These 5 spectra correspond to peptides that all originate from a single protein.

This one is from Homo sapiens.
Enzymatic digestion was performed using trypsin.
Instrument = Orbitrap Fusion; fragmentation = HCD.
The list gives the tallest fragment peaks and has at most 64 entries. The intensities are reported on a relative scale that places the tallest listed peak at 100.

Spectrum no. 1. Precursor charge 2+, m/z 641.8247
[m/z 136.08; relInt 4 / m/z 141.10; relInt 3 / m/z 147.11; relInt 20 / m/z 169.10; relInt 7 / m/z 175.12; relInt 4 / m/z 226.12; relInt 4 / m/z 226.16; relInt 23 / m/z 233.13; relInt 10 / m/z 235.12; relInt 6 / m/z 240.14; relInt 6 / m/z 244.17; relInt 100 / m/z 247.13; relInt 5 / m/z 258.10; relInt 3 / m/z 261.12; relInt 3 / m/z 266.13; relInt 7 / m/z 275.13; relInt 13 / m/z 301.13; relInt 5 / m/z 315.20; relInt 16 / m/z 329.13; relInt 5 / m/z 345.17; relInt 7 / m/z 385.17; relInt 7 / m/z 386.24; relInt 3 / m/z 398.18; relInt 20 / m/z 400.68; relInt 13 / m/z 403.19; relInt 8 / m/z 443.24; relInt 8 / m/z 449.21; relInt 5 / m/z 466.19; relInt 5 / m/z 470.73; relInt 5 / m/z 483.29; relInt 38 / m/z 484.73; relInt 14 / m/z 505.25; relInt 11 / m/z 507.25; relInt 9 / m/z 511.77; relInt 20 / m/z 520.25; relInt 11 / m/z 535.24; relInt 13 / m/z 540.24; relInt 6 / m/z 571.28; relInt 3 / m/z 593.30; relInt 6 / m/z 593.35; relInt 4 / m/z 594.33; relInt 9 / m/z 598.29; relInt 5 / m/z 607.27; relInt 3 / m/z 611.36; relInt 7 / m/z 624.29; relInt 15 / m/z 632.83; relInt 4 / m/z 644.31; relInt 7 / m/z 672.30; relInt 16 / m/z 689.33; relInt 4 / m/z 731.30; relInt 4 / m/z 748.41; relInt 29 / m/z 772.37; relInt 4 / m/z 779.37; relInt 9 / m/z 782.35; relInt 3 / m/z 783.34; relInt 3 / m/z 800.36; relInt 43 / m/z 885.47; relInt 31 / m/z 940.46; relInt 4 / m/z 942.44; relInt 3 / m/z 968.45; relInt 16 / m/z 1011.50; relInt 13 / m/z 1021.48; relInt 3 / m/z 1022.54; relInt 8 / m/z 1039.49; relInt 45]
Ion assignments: y2 (244.17), b9 (1039.49), b6 (800.36), y5 (483.29), y8 (885.47), y7 (748.41), y2-H2O (226.16), y1 (147.11), y9^2+ (511.77), b3 (398.18), b5 (672.30), y3 (315.20), b8 (968.45), b8^2+ (484.73), int HH (275.13), b6^2+ (400.68), b4 (535.24), a9 (1011.50), b9^2+ (520.25), a2 (233.13), y6-NH3 (594.33), a4 (507.25), int HHQ (403.19), y8^2+ (443.24), y6 (611.36), int PA (169.10), int HQ (266.13), a5 (644.31), y10^2+ (593.30), int HHHQ (540.24), int PAA (240.14), b7^2+ (449.21), int HH-CO (247.13), int YH (301.13), prec-H2O^2+ (632.83), a6 (772.37), imm. Y (136.08), int QP (226.12), a8 (940.46), b6-H2O (782.35), int PA-CO (141.10), b2 (261.12), b6-NH3 (783.34), y4 (386.24), b9-H2O (1021.48)
Peptide call: PYHHHQPAAPK
Probability correct: 0.99

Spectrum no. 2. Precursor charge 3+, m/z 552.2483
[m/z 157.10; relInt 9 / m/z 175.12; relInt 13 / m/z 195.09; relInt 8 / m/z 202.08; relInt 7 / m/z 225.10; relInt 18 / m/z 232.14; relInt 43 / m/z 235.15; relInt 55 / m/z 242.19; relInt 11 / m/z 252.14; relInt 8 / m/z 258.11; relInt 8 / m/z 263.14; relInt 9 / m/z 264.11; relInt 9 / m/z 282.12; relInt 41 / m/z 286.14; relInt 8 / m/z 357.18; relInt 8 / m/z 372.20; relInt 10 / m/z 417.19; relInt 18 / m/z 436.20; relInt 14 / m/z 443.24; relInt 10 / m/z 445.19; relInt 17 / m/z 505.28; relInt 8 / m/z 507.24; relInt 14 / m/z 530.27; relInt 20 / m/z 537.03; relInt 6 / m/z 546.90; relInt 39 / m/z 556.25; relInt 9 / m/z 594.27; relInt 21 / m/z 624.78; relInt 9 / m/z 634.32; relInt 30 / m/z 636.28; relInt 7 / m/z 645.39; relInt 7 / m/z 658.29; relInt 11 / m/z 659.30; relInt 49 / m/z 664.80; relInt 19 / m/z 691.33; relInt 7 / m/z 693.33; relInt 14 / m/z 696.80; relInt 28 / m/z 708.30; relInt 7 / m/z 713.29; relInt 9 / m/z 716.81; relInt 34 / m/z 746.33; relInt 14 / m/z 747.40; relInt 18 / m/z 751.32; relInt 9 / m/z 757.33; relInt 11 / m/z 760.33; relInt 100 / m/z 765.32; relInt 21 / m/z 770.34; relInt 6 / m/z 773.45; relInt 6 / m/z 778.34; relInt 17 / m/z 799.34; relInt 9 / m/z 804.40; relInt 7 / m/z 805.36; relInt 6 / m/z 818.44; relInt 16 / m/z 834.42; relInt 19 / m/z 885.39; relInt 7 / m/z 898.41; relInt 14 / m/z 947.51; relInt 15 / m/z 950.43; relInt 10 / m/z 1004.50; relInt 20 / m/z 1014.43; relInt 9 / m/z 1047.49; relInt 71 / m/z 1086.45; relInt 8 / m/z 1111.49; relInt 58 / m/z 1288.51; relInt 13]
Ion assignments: y10-CH4SO (1047.49), y10 (1111.49), a2 (235.15), y2 (232.14), int SGH (282.12), y13^2+ (696.80), y6 (594.27), y6-CH4SO (530.27), y13-CH4SO^2+ (664.80), y14^2+ (778.34), int YSGH (445.19), y4 (436.20), y5 (507.24), b8 (898.41), y14-CH4SO^2+ (746.33), y7-CH4SO (693.33), y1 (175.12), y7 (757.33), y4-CH4SO (372.20), y9-CH4SO (950.43), y5-CH4SO (443.24), b2 (263.14), y10^2+ (556.25), y11^2+ (624.78), y9 (1014.43), int SGH-H2O (264.11), y8 (885.39), b7 (770.34)
Peptide call: VYSGHPEQYSAGM(ox)GR
Probability correct: 0.99

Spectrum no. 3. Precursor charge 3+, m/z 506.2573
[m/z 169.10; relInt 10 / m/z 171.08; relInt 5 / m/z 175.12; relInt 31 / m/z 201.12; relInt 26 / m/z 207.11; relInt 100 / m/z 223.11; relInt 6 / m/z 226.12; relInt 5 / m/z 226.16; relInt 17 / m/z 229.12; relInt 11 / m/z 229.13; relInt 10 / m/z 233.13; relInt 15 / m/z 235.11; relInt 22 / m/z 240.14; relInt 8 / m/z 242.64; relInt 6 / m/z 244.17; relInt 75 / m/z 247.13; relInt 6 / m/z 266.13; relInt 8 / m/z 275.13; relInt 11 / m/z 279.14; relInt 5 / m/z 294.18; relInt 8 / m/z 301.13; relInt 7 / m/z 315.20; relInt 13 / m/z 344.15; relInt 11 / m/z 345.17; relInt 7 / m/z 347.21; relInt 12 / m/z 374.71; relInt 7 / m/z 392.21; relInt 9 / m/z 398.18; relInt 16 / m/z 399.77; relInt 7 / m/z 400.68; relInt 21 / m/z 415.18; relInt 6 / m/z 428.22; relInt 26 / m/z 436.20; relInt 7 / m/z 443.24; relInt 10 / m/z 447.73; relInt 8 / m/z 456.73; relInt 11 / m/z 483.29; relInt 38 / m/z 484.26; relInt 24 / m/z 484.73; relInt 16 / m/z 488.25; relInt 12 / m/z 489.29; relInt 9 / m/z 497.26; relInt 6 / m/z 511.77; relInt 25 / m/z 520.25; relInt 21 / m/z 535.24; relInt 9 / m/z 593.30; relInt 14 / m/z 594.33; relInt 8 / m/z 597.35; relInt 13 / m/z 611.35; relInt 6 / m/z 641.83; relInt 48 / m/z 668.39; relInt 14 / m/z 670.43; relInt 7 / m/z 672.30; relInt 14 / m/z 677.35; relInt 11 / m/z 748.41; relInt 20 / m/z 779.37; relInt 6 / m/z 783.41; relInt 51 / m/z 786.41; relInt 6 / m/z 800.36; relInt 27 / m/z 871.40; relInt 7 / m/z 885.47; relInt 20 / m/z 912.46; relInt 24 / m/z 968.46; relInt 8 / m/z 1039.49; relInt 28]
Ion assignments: a2 (207.11), y2 (244.17), y11^2+ (641.83), y5 (483.29), int PYHHHQ (800.36), y11^3+ (428.22), y9^2+ (511.77), b2 (235.11), y7 (748.41), y8 (885.47), y2-H2O (226.16), int PYH (398.18), y10^2+ (593.30), int PYHHH (672.30), y3 (315.20), y12^2+ (677.35), y8^2+ (443.24), int PYHH (535.24), y6-NH3 (594.33), int PAA (240.14), y7^2+ (374.71), y6 (611.35)
Peptide call: YAPYHHHQPAAPK
Probability correct: 0.90

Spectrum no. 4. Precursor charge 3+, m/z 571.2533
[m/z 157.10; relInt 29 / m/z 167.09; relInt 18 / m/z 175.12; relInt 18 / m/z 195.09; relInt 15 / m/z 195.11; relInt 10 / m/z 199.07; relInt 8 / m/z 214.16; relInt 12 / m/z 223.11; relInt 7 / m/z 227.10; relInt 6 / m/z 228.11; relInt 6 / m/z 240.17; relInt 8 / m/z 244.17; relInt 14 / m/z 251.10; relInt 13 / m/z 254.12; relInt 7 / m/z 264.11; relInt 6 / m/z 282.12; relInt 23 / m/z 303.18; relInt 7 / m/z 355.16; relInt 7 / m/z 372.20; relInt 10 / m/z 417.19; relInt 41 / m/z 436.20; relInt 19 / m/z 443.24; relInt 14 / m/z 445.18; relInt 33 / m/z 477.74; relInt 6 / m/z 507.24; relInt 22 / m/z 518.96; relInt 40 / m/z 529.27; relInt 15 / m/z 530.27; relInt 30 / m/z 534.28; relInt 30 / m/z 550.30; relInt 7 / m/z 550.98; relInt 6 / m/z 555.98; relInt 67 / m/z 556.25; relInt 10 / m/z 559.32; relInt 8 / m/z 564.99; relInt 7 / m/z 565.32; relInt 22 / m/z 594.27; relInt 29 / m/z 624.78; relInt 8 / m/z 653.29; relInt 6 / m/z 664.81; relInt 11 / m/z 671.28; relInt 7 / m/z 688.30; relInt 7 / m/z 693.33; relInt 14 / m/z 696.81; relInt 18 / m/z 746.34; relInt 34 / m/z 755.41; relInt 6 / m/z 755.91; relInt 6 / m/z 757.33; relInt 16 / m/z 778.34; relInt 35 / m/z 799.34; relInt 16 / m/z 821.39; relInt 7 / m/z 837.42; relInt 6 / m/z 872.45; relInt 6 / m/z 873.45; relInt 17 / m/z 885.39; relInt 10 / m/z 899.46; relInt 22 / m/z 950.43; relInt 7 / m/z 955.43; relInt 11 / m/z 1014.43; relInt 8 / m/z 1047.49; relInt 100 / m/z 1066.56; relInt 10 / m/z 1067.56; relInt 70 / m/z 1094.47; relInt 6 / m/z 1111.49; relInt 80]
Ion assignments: y10-CH4SO (1047.49), y10 (1111.49), y14^2+ (778.34), y14-CH4SO^2+ (746.34), int YSGH (445.18), y6-CH4SO (530.27), y6 (594.27), b2 (157.10), int SGH (282.12), y5 (507.24), y4 (436.20), y13^2+ (696.81), y1 (175.12), y7 (757.33), y5-CH4SO (443.24), y7-CH4SO (693.33), y13-CH4SO^2+ (664.81), b9 (955.43), y8 (885.39), y4-CH4SO (372.20), y10^2+ (556.25), y9 (1014.43), y11^2+ (624.78), y8-CH4SO (821.39), int PEQ (355.16), y9-CH4SO (950.43), y5^2+ (254.12), y12^2+ (653.29), y10-NH3 (1094.47), int SGH-H2O (264.11)
Peptide call: GVYSGHPEQYSAGM(ox)GR
Probability correct: 0.99

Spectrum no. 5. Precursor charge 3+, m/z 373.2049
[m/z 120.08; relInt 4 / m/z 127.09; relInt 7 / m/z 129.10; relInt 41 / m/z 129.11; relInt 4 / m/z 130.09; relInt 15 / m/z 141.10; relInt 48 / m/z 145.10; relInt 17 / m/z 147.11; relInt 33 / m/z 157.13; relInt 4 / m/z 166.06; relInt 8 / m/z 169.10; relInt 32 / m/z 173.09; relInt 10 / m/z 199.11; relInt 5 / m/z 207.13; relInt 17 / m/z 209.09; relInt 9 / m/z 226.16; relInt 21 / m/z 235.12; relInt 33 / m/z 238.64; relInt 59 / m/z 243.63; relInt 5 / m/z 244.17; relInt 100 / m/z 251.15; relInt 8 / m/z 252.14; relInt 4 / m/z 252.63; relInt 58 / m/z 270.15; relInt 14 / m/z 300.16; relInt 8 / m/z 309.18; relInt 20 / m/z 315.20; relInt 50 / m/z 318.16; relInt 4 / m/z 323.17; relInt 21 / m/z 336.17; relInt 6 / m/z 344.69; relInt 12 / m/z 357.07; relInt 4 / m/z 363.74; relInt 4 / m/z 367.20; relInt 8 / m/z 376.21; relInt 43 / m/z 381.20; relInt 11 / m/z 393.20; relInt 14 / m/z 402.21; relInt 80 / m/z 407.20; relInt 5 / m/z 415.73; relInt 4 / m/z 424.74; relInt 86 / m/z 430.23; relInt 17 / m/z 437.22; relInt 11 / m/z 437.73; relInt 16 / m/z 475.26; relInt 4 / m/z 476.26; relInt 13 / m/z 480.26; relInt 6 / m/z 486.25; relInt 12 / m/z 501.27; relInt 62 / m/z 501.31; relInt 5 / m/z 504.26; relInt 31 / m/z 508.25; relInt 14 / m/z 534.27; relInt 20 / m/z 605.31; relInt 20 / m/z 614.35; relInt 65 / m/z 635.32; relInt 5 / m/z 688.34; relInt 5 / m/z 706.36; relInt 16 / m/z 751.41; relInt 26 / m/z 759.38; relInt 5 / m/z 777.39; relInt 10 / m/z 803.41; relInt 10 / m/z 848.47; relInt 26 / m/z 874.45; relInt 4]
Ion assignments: y2 (244.17), y8^2+ (424.74), b8^2+ (402.21), y6 (614.35), y5 (501.27), b5^2+ (252.63), y3 (315.20), a2 (141.10), y7^2+ (376.21), y1-H2O (129.10), y1 (147.11), int PH (235.12), b2 (169.10), b5 (504.26), y7 (751.41), y8 (848.47), y2-H2O (226.16), b6^2+ (309.18), int PHLAD (534.27), int PHLADA (605.31), int PH-CO (207.13), int AT-CO (145.10), y4 (430.23), b9^2+ (437.73), y1-NH3 (130.09), b3 (270.15), b8-H2O^2+ (393.20), a5 (476.26), b10^2+ (486.25), b7^2+ (344.69), int HLAD (437.22), int AT (173.09), b8 (803.41), int HL (251.15), b4 (367.20), int LAD (300.16), int TPH (336.17), int ATPH (407.20), int TP (199.11), b5-H2O^2+ (243.63), y9^2+ (475.26), int TPH-H2O (318.16), b3-H2O (252.14), b9 (874.45), y8-H2O^2+ (415.73)
Peptide call: PATPHLADAPK
Probability correct: 0.99

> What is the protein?
Forkhead box protein C2 (FOXC2, Q99958).

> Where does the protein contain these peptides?
GVYSGHPEQYSAGMGR (39-54), VYSGHPEQYSAGMGR (40-54), YAPYHHHQPAAPK (56-68), PYHHHQPAAPK (58-68), PATPHLADAPK (195-205).

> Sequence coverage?
They account for 40 of the protein's 501 residues (8%).